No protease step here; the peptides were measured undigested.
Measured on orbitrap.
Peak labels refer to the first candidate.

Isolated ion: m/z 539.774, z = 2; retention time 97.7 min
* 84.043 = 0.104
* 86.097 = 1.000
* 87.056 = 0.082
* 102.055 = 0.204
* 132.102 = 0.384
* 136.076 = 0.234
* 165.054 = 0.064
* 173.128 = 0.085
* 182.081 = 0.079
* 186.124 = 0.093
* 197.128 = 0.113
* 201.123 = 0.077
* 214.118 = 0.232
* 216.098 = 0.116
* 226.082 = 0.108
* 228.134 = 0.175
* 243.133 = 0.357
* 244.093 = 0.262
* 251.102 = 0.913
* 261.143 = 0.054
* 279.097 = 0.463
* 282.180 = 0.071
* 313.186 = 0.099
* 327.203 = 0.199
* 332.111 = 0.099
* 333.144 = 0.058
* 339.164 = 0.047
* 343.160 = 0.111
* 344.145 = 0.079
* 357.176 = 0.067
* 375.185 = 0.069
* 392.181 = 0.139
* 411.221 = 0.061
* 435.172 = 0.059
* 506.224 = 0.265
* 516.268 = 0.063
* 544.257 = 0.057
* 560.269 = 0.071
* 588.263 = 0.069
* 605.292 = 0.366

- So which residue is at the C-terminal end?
  Leucine or isoleucine, L/I.

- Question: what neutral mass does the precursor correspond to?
  1077.533 Da, which is the difference m/z − 1.00728 multiplied by 2.

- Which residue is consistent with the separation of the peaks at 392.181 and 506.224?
  The residue matching the gap of 114.043 is asparagine (N), residue mass 114.043.

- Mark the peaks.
  132.102: y1, 261.143: y2, 375.185: y3, 279.097: b2, 392.181: b3, 506.224: b4, 605.292: b5, 243.133: y2-18, 357.176: y3-18, 588.263: b5-17, 251.102: a2, 186.124: int NV-28, 214.118: int NV, 216.098: int NE-28, 226.082: int NE-18, 228.134: int LN, 244.093: int NE, 313.186: int NVV, 327.203: int LNV, 343.160: int VNE, 84.043: Imm-E-18, 86.097: Imm-L/I, 87.056: Imm-N, 102.055: Imm-E, 136.076: Imm-Y

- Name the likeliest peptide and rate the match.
  DYLNVVNEL [99%]

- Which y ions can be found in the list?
  y1, y2 and y3.